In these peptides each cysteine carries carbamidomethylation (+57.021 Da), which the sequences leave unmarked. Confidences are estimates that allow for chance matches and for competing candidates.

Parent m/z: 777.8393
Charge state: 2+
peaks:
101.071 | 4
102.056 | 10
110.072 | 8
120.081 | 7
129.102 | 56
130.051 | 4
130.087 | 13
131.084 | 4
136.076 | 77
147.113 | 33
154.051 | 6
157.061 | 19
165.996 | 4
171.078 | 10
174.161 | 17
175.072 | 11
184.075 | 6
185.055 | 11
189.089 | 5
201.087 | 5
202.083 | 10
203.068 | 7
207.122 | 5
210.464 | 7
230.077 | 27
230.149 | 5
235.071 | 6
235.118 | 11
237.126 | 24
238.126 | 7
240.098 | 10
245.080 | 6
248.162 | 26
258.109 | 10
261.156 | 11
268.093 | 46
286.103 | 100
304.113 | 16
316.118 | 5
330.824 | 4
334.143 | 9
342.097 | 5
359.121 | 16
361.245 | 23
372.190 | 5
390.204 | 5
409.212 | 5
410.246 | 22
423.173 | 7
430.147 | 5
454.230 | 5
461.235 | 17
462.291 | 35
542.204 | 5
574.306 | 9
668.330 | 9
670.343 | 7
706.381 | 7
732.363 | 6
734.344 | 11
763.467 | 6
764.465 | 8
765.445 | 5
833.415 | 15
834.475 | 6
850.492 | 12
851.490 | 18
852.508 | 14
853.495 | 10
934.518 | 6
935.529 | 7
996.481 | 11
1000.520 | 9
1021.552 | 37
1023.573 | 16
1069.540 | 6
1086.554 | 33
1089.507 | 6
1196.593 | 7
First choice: NDEAEYVCIAENK
Match confidence: 0.99
Mass error: -1.8 ppm
Matched intensity: 29%
Bonds covered: 8 of 12
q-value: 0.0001
Protein match: Neural cell adhesion molecule 1 (Ncam1, P13596)
Measured neutral mass: 1553.664 Da
Residues the ladder does not order: N1-D2, A4-E5, C8-I9, A10-E11
Annotated peaks: 147.113 (y1), 261.156 (y2), 461.235 (y4), 734.344 (y6), 833.415 (y7), 996.481 (y8), 230.077 (b2), 359.121 (b3), 129.102 (y1-H2O), 130.087 (y1-NH3), 372.190 (y3-H2O), 342.097 (b3-NH3), 202.083 (a2), 423.173 (int(YVC)), 102.056 (imm E), 136.076 (imm Y)

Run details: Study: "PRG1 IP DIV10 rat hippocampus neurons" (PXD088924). The analysed material came from Rattus norvegicus. Sample details: material: primary hippocampal neurons, immunoprecipitate; time: 10 days in vitro. Enzyme used for proteolysis: trypsin. Data acquired on Q Exactive HF-X. Fragment m/z values are singly charged equivalents where a charge could be assigned, and as recorded otherwise.